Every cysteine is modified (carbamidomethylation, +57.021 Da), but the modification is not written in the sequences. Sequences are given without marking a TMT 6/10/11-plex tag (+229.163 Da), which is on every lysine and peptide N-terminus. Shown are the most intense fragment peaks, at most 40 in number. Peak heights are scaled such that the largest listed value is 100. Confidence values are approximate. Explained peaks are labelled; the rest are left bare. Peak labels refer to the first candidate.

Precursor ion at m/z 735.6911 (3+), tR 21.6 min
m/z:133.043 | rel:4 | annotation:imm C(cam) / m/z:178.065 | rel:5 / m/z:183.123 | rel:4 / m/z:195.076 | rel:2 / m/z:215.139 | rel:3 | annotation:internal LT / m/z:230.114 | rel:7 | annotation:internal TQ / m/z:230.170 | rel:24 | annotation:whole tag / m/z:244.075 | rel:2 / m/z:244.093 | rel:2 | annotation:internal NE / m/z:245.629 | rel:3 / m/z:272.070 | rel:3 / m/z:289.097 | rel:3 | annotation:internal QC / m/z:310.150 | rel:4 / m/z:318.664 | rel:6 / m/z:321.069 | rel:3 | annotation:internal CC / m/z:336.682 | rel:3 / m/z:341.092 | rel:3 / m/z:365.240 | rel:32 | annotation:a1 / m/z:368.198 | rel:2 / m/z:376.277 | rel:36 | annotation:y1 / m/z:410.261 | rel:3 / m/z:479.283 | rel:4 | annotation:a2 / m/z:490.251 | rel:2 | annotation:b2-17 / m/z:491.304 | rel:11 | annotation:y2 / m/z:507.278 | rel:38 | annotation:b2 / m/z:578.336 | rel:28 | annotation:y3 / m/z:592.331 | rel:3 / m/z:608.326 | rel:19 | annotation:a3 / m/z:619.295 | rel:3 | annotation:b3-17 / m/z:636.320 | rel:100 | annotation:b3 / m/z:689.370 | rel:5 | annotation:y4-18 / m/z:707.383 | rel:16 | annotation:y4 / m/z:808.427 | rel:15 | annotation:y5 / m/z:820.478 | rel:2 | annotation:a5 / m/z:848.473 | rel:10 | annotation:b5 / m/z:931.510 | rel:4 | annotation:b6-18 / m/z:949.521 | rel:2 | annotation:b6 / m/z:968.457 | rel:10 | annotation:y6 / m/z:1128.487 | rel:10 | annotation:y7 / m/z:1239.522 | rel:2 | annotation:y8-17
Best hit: YNEVLTQCCTESDK (0.99)
Mods: only the fixed ones
Molecular formula: C86[13C]8H151N21[15N]2O33S2
Calculated monoisotopic mass: 2204.0495 Da
Bond coverage: 11 of 13
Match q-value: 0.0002
Protein match: Albumin (Alb, P02770)
Protein positions: 185-198
Measured neutral mass: 2204.051 Da

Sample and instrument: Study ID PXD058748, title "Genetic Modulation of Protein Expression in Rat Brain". The sample analysed here came from Rattus norvegicus. Recorded for this sample: material: whole brain. Digest: trypsin. Note that the data were acquired on Orbitrap Fusion with HCD fragmentation.